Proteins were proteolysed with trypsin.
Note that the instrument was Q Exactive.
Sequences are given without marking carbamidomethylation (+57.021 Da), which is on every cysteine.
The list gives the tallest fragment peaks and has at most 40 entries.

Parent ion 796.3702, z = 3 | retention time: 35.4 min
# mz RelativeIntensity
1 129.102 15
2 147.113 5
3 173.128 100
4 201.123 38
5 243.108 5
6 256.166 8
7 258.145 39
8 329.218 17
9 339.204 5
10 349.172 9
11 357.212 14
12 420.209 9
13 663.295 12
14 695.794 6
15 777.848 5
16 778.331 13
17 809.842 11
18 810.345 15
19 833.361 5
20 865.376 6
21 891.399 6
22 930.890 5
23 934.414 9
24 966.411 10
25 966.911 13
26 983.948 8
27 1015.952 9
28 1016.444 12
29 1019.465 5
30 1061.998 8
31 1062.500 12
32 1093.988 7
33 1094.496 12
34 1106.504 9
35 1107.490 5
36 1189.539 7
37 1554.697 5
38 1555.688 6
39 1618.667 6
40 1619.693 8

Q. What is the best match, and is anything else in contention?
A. TVGVVANQPMHM(ox)SGAIDNEASDK
Assignment confidence: fairly high, 90%
Also possible: TVGVVANQPM(ox)HMSGAIDNEASDK, very low, 10%

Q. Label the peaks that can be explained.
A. 147.113 is y1, 349.172 is y3, 420.209 is y4, 663.295 is y6, 778.331 is y7, 891.399 is y8, 1019.465 is y10, 1106.504 is y11, 695.794 is y13(2+), 1618.667 is y15, 809.842 is y15(2+), 930.890 is y17(2+), 966.411 is y18(2+), 1015.952 is y19(2+), 1093.988 is y21(2+), 201.123 is b2, 258.145 is b3, 357.212 is b4, 129.102 is y1-H2O, 1189.539 is y12-CH4SO, 1554.697 is y15-CH4SO, 777.848 is y15-CH4SO(2+), 865.376 is y16-NH3(2+), 934.414 is y18-CH4SO(2+), 983.948 is y19-CH4SO(2+), 1061.998 is y21-CH4SO(2+), 339.204 is b4-H2O, 173.128 is a2, 329.218 is a4, 243.108 is internal NQ, 256.166 is internal VGV, 810.345 is y15(2+) iso1, 966.911 is y18(2+) iso1, 1016.444 is y19(2+) iso1, 1062.500 is y21-CH4SO(2+) iso1, 1094.496 is y21(2+) iso1, 1107.490 is y11 iso1, 1555.688 is y15-CH4SO iso1, 1619.693 is y15 iso1

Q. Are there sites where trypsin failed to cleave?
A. No site was missed.

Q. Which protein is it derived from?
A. Biotin-dependent long chain acyl-coenzyme A carboxylase beta4 subunit (accD4, O53578), residues 324 to 346.

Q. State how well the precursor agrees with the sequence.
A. Since the calculated m/z is 796.3704, the error works out to -0.2 ppm.

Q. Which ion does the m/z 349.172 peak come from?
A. The identity of the m/z 349.172 peak is y3: the last 3 residues (SDK), charge 1+.